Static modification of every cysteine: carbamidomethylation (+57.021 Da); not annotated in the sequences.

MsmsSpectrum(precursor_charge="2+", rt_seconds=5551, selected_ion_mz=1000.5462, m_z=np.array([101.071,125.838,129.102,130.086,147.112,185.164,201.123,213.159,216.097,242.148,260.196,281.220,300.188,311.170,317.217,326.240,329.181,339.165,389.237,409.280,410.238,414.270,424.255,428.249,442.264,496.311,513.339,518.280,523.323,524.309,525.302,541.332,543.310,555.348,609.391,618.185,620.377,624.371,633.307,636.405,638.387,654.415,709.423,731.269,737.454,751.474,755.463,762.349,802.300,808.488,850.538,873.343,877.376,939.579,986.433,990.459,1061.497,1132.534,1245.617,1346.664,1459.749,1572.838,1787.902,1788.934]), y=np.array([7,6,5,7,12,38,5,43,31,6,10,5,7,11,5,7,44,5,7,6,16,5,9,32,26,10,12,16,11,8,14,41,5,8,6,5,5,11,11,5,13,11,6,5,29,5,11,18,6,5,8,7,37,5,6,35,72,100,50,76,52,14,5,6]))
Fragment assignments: 147.11 is y1 +K | 260.20 is y2 +I | 389.24 is y3 +E | 518.28 is y4 +E | 633.31 is y5 +D | 762.35 is y6 +E | 877.38 is y7 +D | 990.46 is y8 +I | 1061.50 is y9 +A | 1132.53 is y10 +A | 1245.62 is y11 +L | 1346.66 is y12 +T | 1459.75 is y13 +L | 1572.84 is y14 +L | 213.16 is b2 +VI | 300.19 is b3 +S | 428.25 is b4 +Q | 541.33 is b5 +L | 654.42 is b6 +L | 755.46 is b7 +T | 939.58 is b9 +LA | 129.10 is y1-H2O | 130.09 is y1-NH3 | 410.24 is b4-H2O | 523.32 is b5-H2O | 524.31 is b5-NH3 | 636.41 is b6-H2O | 737.45 is b7-H2O | 850.54 is b8-H2O | 185.16 is a2 | 513.34 is a5 | 201.12 is internal IS | 216.10 is internal SQ | 242.15 is internal QL | 311.17 is internal ISQ-H2O | 329.18 is internal ISQ | 442.26 is internal ISQL | 101.07 is imm. Q
Leading candidate: VISQLLTLAAIDEDEEIK [very strong]
Modifications: none
Monoisotopic mass: 1999.0725 Da
Mass error: +2.7 ppm
Matched intensity: 84%
Cleavages seen: 16 of 17
Stretches of unproven order: V1-I2

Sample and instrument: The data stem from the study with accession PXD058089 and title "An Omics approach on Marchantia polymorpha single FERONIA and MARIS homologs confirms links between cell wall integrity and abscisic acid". The material is from Marchantia polymorpha. The sample: run type: fraction series; material: thallus with rhizoids; pooled conditions: Tak-1, Tak-2, Mpfer-1, Mpmri-1; extract: strong cation exchange fractionation; fraction: SCX fraction 8. The digestion used trypsin. Mass spectrometer: Q Exactive Plus. Fragmentation method: HCD.